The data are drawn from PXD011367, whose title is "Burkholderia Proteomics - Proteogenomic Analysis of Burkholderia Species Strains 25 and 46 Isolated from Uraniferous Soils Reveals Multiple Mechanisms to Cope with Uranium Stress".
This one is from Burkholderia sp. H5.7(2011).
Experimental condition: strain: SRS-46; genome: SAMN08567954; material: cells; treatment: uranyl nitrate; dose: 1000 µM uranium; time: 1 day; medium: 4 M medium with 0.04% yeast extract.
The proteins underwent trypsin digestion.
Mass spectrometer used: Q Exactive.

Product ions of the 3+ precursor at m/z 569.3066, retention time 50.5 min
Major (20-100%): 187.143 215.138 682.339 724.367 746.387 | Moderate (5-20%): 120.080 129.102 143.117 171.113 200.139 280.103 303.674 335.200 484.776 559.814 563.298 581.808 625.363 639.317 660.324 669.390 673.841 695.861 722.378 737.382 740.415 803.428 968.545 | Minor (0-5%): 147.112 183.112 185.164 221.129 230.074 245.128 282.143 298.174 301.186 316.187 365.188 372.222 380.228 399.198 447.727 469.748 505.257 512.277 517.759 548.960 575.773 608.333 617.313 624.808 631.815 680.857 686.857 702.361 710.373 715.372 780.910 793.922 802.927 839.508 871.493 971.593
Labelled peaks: 147.112 y1, 301.186 y3, 372.222 y4, 669.390 y7, 335.200 y7^2, 639.317 y13^2, 695.861 y14^2, 746.387 y15^2, 802.927 y16^2, 215.138 b2, 316.187 b3, 129.102 y1-18, 686.857 y14-18^2, 737.382 y15-18^2, 793.922 y16-18^2, 298.174 b3-18, 187.143 a2, 563.298 precursor-18^3, 143.117 internal VA-28, 171.113 internal VA, 803.428 y16^2 iso1
Sequence: TLTLDLATVAPSLAGPK with a calcium ion in place of two protons (+37.947 Da); the site is not settled
Estimated confidence: fairly high, 90%